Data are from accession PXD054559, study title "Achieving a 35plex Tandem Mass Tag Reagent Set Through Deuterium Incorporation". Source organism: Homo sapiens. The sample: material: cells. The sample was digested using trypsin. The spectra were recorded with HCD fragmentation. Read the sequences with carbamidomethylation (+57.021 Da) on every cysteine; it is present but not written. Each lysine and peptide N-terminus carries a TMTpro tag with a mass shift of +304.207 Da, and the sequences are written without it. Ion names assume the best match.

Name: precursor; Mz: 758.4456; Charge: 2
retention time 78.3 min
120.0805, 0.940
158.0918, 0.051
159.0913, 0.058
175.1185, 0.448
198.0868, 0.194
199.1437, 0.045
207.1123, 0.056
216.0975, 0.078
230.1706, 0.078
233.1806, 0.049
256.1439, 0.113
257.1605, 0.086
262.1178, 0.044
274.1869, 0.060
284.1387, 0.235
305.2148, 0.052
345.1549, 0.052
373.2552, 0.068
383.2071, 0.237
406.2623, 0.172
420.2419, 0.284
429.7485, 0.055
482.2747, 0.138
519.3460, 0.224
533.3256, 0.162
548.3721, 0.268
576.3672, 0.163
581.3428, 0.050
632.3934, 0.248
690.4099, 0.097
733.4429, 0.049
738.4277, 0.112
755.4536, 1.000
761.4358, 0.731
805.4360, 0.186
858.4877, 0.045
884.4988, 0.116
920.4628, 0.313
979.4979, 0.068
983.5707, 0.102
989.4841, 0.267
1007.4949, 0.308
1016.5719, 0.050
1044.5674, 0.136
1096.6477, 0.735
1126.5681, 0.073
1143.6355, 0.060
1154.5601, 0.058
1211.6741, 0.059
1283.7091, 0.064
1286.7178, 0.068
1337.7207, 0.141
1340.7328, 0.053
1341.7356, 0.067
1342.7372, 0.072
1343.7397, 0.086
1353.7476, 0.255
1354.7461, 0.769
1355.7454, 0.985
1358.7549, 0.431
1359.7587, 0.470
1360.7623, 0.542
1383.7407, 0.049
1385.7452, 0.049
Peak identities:
175.1185: y_1 +R
274.1869: y_2 +V
373.2552: y_3 +V
755.4536: y_6 +PWV
884.4988: y_7 +E
983.5707: y_8 +V
1096.6477: y_9 +L
420.2419: b_1 +D
533.3256: b_2 +L
632.3934: b_3 +V
761.4358: b_4 +E
858.4877: b_5 +P
1044.5674: b_6 +W
1143.6355: b_7 +V
158.0918: y_1-NH3
257.1605: y_2-NH3
738.4277: y_6-NH3
733.4429: a_4
1016.5719: a_6
383.2071: int PWV
482.2747: int PWVV
581.3428: int PWVVV
159.0913: Imm-W
305.2148: intact tag
Match: DLVEPWVVVR
Probability correct: 99%
Competing matches: none
PTMs: only the fixed ones
Chemical formula: C65[13C]7H115N15[15N]2O18
Mass error: -1.0 ppm
Explained intensity: 38%
Source protein: Ephrin type-B receptor 4 (EPHB4, P54760)
Residues: 385-394
Measured neutral mass: 1514.877 Da
Residues the ladder does not order: none